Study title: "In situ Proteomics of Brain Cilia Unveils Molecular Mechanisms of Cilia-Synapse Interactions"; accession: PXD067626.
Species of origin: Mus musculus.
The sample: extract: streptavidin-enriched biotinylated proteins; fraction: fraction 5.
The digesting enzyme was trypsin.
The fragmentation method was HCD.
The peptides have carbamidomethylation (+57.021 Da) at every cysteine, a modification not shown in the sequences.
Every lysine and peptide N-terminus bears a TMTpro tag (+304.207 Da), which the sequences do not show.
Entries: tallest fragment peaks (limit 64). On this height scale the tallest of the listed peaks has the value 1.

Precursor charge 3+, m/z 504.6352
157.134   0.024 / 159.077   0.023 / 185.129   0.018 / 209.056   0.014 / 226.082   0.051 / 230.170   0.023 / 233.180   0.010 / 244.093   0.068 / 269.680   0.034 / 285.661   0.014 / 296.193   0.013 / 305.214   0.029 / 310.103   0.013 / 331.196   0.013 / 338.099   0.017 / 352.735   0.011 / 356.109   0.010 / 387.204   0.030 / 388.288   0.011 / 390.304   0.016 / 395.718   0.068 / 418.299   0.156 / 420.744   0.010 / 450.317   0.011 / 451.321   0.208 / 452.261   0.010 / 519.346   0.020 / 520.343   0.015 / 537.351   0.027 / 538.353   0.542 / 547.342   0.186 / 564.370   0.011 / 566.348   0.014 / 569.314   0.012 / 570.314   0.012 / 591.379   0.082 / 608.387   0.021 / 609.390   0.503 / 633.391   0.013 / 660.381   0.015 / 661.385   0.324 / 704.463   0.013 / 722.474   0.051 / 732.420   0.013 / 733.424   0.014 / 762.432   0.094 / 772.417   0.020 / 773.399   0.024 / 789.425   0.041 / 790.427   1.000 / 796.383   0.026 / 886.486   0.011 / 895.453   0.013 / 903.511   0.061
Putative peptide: LENELASK
Reliability: firm
Molecular formula: C54[13C]14H116N12[15N]4O21
Calculated mass: 1510.8852 Da
Explained intensity: 88%
Bonds covered: 7 of 7
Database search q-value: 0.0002
From protein: Liprin-alpha-3 (Ppfia3, P60469)
Location: 329-336
Order taken from the database: none
Labelled peaks: 157.134: int LA-28 | 159.077: int AS | 185.129: int LA | 226.082: int EN-18 | 244.093: int EN | 269.680: y2^2+ | 296.193: y3-18^2+ | 305.214: intact tag | 352.735: y4-18^2+ | 390.304: a1 | 418.299: b1 | 451.321: y1 | 519.346: a2 | 520.343: y2-18 | 538.353: y2 | 547.342: b2 | 591.379: y3-18 | 609.390: y3 | 633.391: a3 | 661.385: b3 | 704.463: y4-18 | 722.474: y4 | 762.432: a4 | 772.417: b4-18 | 773.399: b4-17 | 790.427: b4 | 886.486: b5-17 | 903.511: b5